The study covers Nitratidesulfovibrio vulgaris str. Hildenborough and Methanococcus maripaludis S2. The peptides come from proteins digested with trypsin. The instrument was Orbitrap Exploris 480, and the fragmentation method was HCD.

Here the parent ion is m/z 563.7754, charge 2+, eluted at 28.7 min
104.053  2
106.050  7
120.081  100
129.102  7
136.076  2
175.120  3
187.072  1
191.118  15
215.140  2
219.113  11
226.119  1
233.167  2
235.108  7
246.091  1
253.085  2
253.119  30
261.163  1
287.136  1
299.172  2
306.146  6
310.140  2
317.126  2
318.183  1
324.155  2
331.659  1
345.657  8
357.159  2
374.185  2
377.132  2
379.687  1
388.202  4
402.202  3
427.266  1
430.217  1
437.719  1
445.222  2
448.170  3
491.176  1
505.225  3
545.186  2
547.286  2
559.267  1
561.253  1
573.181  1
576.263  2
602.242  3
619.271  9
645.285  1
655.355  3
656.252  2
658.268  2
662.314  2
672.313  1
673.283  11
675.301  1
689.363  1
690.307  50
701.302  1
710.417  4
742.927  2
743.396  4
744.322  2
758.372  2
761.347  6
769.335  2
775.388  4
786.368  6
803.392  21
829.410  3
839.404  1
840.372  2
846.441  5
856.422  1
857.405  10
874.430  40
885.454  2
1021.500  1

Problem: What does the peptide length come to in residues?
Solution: Length: 10 residues.

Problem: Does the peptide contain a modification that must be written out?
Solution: None.

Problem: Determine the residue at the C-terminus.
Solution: S = serine.

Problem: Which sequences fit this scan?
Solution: KNMMNAIAFS
Probability: 0.99

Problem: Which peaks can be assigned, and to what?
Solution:
104.05 immonium M
106.05 y1
120.08 immonium F
191.12 internal-AF-CO
219.11 internal-AF
226.12 b2-NH3
235.11 y2-H2O
246.09 internal-NM
253.12 y2
299.17 internal-NAI
306.15 y3-H2O
310.14 b5++
317.13 internal-MNA
324.16 y3
345.66 b6++
357.16 b3-NH3
374.19 b3
377.13 internal-NMM
402.20 b7++
437.72 b8++
448.17 internal-MMNA
491.18 internal-NMMN
505.23 b4
602.24 b5-NH3
619.27 b5
662.31 a6
673.28 b6-NH3
690.31 b6
786.37 b7-NH3
803.39 b7
856.42 b8-H2O
857.41 b8-NH3
874.43 b8
1021.50 b9